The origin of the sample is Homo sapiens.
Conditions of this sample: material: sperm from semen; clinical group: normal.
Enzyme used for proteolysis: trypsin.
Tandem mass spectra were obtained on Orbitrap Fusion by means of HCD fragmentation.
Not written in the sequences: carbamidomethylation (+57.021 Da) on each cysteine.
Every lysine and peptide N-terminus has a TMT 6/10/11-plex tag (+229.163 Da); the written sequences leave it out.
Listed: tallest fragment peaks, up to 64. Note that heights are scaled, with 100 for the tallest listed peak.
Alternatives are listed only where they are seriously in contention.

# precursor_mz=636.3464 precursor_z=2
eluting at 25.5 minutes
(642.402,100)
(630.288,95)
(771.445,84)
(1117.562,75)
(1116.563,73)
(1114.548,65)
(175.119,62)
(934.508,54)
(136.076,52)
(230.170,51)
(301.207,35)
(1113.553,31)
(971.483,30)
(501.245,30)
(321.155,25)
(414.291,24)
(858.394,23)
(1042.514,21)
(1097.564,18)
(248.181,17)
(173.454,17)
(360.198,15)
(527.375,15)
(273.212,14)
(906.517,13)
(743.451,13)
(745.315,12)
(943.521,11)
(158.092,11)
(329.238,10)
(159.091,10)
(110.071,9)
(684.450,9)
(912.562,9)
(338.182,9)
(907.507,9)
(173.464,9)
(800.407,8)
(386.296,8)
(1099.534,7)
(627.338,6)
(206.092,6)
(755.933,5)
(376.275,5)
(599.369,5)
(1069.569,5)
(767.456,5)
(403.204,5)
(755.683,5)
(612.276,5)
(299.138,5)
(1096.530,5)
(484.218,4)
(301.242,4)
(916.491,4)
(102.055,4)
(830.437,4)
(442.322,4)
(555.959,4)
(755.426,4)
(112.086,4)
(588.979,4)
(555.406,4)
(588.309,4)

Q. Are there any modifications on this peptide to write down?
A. None to report.

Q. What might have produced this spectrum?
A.
1. AILDEYYR (0.99)

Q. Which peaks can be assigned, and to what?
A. 175.119 = y1, 338.182 = y2, 501.245 = y3, 630.288 = y4, 745.315 = y5, 858.394 = y6, 971.483 = y7, 301.207 = b1, 414.291 = b2, 527.375 = b3, 642.402 = b4, 771.445 = b5, 934.508 = b6, 1097.564 = b7, 158.092 = y1-NH3, 321.155 = y2-NH3, 484.218 = y3-NH3, 612.276 = y4-H2O, 916.491 = b6-H2O, 273.212 = a1, 386.296 = a2, 743.451 = a5, 906.517 = a6, 1069.569 = a7, 627.338 = precursor-H2O++, 102.055 = imm(E), 112.086 = imm(R-NH3), 136.076 = imm(Y), 230.170 = tag ion
Probably mixed in: VILEIDNAR/2 at m/z 636.38, with 360.198 = y3, 442.322 = b2, 555.406 = b3, 588.309 = y5, 684.450 = b4, 830.437 = y7, 912.562 = b6, 943.521 = y8